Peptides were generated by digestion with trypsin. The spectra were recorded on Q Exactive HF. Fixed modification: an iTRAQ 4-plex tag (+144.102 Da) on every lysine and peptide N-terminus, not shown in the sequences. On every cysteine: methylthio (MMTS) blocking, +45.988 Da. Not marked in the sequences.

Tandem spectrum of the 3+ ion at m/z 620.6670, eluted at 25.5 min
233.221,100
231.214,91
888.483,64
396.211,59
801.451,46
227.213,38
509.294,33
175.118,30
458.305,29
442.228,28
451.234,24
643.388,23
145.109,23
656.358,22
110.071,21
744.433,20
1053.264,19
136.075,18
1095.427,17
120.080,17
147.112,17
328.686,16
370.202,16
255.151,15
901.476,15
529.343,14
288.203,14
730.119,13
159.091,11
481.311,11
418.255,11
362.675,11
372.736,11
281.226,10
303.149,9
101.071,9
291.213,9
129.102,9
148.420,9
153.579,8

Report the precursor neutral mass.
1858.979 Da, the result of (m/z minus 1.00728) times 3.

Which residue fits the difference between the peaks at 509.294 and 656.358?
The spacing of 147.064 matches phenylalanine (F), whose residue mass is 147.068.

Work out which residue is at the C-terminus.
R = arginine.

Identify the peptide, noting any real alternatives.
NHIFTSGASGTNAAVIR [confident]

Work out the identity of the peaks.
| m/z | ion |
|---|---|
| 110.071 | immonium H |
| 120.080 | immonium F |
| 145.109 | intact tag |
| 175.118 | y1 |
| 255.151 | b3++ |
| 288.203 | y2 |
| 328.686 | b4++ |
| 370.202 | b5-H2O++ |
| 396.211 | b2 |
| 442.228 | b7-H2O++ |
| 451.234 | b7++ |
| 458.305 | y4 |
| 509.294 | b3 |
| 529.343 | y5 |
| 643.388 | y6 |
| 656.358 | b4 |
| 744.433 | y7 |
| 801.451 | y8 |
| 888.483 | y9 |
| 901.476 | b7 |

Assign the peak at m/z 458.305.
That peak, m/z 458.305, is y4: the last 4 residues (AVIR), charge 1+.

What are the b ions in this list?
b2, b3, b4 and b7.